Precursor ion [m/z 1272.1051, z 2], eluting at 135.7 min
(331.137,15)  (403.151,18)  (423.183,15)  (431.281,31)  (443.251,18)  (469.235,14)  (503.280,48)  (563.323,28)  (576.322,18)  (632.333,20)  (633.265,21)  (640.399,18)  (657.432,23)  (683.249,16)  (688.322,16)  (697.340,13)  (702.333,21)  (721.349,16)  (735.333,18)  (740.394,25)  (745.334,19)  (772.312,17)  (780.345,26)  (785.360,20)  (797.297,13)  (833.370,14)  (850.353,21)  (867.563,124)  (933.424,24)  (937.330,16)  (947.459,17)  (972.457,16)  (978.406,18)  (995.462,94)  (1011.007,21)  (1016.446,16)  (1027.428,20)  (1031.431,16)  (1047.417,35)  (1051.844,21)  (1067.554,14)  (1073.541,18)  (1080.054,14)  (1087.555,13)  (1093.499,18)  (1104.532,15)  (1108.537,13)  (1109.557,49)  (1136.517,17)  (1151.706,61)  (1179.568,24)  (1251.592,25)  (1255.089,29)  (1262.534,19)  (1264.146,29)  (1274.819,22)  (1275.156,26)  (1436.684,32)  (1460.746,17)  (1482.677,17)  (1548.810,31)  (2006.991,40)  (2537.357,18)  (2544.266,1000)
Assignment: SFSDTLEESSPIAAIFDTENLEK (fairly high, 90%)
Modifications: none
Calculated monoisotopic mass: 2542.1963 Da
Precursor error: -0.2 ppm
Share of listed intensity explained: 10%
Cleavages seen: 7 of 22
Source protein: Desmoplakin (DSP, P15924)
Location: 2608-2630
Precursor neutral mass: 2542.196 Da
Specificity: one end was not made by the enzyme
Order not fixed by the main ion series: S1-E7, E8-S10, P11-A13, F16-T18, N20-K23
Peaks accounted for: 503.280: y4, 632.333: y5, 780.345: b7, 978.406: b9-18, 995.462: y8, 1108.537: y9, 1179.568: y10, 1460.746: y13

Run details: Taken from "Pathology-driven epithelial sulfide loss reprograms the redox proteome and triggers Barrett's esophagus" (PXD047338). The sample comes from Homo sapiens. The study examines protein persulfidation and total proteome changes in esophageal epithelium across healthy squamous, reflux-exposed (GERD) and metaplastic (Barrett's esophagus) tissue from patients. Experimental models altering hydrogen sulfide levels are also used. Sample details: material: esophageal biopsy. The proteins were cleaved with trypsin. The mass spectrometer used for acquisition was timsTOF Pro 2.